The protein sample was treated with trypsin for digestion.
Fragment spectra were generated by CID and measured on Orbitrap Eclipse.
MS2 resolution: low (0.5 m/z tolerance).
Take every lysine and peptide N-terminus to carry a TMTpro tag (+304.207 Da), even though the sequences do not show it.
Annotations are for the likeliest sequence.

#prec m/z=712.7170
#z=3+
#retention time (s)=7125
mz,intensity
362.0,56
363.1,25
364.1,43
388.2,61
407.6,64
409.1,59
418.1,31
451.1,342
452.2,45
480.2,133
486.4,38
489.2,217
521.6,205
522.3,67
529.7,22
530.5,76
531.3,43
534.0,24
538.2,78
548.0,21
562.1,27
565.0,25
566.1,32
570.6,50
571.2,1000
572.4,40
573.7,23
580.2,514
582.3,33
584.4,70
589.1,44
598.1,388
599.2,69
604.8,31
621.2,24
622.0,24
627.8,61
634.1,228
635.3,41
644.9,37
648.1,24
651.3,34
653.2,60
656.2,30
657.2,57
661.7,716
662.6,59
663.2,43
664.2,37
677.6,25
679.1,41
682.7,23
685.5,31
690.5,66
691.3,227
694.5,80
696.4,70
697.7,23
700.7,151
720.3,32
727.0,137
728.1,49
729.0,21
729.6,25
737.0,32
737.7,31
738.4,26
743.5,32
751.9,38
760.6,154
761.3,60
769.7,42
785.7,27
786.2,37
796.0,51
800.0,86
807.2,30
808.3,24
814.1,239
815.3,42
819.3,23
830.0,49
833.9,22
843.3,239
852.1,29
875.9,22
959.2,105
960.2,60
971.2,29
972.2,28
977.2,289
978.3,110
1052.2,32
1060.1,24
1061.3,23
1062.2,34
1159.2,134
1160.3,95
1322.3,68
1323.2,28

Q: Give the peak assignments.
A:
m/z 451.1: y1
m/z 452.2: y1 13C
m/z 480.2: b6^2
m/z 489.2: y5^2
m/z 521.6: b7-18^2
m/z 571.2: b8-18^2
m/z 580.2: b8^2
m/z 598.1: y2
m/z 599.2: y2 13C
m/z 634.1: b3
m/z 635.3: b3 13C
m/z 661.7: b9^2
m/z 727.0: y3
m/z 728.1: y3 13C
m/z 760.6: b11-18^2
m/z 814.1: y4
m/z 815.3: y4 13C
m/z 843.3: b12^2
m/z 959.2: b6 or y5-18
m/z 977.2: y5
m/z 978.3: y5 13C

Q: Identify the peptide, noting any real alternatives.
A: DTIPVETVYSEM[Oxidation]K [confident, 99%]

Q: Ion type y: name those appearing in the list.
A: y1, y2, y3, y4 and y5.

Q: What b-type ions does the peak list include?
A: b3, b6, b8, b9 and b12.